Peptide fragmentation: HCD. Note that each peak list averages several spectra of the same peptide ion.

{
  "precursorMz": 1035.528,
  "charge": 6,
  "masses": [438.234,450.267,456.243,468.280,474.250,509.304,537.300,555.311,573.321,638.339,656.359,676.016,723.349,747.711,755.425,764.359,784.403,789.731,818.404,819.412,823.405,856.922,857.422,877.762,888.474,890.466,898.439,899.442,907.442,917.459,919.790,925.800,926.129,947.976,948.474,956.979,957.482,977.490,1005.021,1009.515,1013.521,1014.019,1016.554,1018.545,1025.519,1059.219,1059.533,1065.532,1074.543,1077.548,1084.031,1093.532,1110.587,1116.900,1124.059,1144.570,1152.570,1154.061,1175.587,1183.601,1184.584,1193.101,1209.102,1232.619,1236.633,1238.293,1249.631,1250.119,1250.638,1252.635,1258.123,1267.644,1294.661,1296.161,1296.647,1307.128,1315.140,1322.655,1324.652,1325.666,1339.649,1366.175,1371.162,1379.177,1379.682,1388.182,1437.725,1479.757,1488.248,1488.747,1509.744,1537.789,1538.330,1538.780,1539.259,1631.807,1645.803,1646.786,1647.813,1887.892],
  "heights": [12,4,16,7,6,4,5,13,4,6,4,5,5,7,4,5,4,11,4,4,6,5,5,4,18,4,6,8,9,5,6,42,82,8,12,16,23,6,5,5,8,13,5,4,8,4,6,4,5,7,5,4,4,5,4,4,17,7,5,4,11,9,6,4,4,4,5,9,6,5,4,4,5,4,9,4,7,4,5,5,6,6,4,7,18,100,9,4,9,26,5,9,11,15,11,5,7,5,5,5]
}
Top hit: TVSWNSGALTSGVHTFPAVLQSSGLYSLSSVVTVPSSSLGTQTYIC[+57.0215]NVNHKPSNTKVDK
Match confidence: 0.90
Chemical formula: C272H432N74O90S
Annotation: 456.24: y12^3; 474.25: b4; 509.30: internal-PAVLQ; 573.32: y5-NH3; 823.41: b16^2; 888.47: y8; 898.44: b9-H2O; 899.44: b9-NH3; 907.44: b18^2; 925.80: y25^3; 926.13: y25^3 13C; 947.98: b19-H2O^2; 948.47: b19-NH3^2; 956.98: b19^2; 957.48: b19^2 13C; 1005.02: b20-NH3^2; 1009.52: y17^2; 1013.52: b20^2; 1014.02: b20^2 13C; 1016.55: y9; 1025.52: y28^3; 1077.55: b21^2; 1124.06: y19^2; 1152.57: y20^2; 1184.58: b24-NH3^2; 1193.10: b24^2; 1209.10: y21^2; 1249.63: b25^2; 1250.12: b25^2 13C; 1250.64: y11-NH3; 1252.64: y22^2; 1267.64: y11; 1296.16: y23^2; 1296.65: y23^2 13C; 1322.66: b26-NH3^2; 1339.65: y24^2; 1366.18: b27-NH3^2; 1379.18: y25-H2O^2; 1379.68: b14-H2O; 1388.18: y25^2; 1437.73: y26^2; 1479.76: y27-NH3^2; 1488.25: y27^2; 1488.75: y27^2 13C; 1509.74: b30-NH3^2; 1537.79: y28^2; 1645.80: b16; 1646.79: b16 13C; 1647.81: b16 13C2; 1887.89: b38-NH3^2